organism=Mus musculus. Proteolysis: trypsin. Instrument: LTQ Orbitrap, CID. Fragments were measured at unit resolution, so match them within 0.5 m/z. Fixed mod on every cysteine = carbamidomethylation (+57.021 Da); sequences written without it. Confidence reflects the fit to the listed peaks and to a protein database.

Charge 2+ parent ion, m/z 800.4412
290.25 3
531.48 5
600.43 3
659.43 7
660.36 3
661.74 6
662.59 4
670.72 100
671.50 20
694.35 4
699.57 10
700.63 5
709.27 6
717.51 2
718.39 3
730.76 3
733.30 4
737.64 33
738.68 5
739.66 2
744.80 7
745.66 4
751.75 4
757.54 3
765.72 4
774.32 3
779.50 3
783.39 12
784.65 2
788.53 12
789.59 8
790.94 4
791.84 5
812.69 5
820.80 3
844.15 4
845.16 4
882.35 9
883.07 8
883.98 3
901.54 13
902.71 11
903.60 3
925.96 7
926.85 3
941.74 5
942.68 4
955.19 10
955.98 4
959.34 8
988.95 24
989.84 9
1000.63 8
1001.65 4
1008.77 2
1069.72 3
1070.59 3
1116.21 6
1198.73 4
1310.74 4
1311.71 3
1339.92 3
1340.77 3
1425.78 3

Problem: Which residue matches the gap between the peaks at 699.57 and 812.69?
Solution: Taking the difference yields 113.12, in agreement with leucine or isoleucine (L/I), residue mass 113.08.

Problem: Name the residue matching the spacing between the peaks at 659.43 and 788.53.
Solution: Delta = 129.10; match: glutamate (E) (residue mass 129.04).

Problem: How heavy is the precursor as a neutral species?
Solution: It is 1598.868 Da, since (m/z − 1.00728) × 2 gives that value.

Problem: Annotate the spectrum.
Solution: y2 +DR at 290.25, y4 +QL at 531.48, y5 +Q at 659.43, y6 +E at 788.53, y7 +L at 901.54, y8 +V at 1000.63, y11 +PEL at 1339.92, y11++ at 670.72, b5 at 600.43, b6 +V at 699.57, b7 +L at 812.69, b8 +E at 941.74, b9 +Q at 1069.72, b11 +QL at 1310.74, b12 +D at 1425.78, a7 at 784.65, y5 isotope at 660.36, b6 isotope at 700.63, y6 isotope at 789.59, y8 isotope at 1001.65, b11 isotope at 1311.71, y11 isotope at 1340.77

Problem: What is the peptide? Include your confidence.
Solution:
* LFPELVLEQQLDR [confident, 99%]

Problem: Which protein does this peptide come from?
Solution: Protocadherin gamma-C5 (Pcdhgc5, Q91XW9), residues 190 to 202.

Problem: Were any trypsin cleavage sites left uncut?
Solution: No missed cleavages.

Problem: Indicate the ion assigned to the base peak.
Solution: The peak at m/z 670.72 is y11++: the last 11 residues (PELVLEQQLDR), charge 2+.